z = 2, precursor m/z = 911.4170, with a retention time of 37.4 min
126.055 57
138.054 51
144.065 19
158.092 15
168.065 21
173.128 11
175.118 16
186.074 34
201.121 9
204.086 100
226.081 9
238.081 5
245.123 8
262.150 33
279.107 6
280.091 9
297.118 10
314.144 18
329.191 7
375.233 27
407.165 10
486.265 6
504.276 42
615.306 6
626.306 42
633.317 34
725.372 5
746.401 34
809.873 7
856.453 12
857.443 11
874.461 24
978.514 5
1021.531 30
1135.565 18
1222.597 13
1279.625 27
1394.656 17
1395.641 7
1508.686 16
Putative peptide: NAQNN[Deamidated]GSNFQLEEISR
Estimated confidence: 98%
Other candidates: -
Mods: deamidation on N5 | Chemical formula: C74H116N24O30 | Theoretical neutral mass: 1820.8289 Da | Precursor mass error: -5.2 ppm | Explained intensity: 53% | Bond coverage: 13 of 15 | Organism: Homo sapiens | Precursor neutral mass: 1820.819 Da
What each peak is: y1 = 175.118; y2 = 262.150; y3 = 375.233; y4 = 504.276; y5 = 633.317; y6 = 746.401; y7 = 874.461; y8 = 1021.531; y9 = 1135.565; y10 = 1222.597; y11 = 1279.625; y12 = 1394.656; y13 = 1508.686; b3 = 314.144; y2-NH3 = 245.123; y4-H2O = 486.265; y5-H2O = 615.306; y7-H2O = 856.453; y7-NH3 = 857.443; y14-H2O^2 = 809.873; b3-NH3 = 297.118; a2 = 158.092; int IS-CO = 173.128; int IS = 201.121

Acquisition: Material from Homo sapiens was analysed. The data were collected using HCD fragmentation.